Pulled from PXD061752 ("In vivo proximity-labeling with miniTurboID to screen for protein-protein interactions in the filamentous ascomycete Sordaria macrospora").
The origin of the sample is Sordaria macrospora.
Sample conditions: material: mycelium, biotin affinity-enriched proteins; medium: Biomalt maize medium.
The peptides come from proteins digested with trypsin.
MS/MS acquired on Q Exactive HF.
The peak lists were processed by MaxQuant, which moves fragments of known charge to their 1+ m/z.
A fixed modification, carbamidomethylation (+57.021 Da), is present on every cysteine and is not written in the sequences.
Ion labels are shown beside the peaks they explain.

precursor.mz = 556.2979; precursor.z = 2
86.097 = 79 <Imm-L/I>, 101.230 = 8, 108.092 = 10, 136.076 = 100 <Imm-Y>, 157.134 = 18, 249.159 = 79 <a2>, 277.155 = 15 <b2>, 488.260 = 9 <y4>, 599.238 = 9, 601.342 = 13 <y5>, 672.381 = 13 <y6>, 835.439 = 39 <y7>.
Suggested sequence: YLYALAQNR
Estimated confidence: secure, 99%
Not ruled out: -
Modifications: none; Formula: C51H78N14O14; Precursor error: -0.9 ppm; Intensity explained: 89%; Cleavages seen: 4 of 8; Species: Sordaria macrospora; Stretches of unproven order: Y1-L2, A6-R9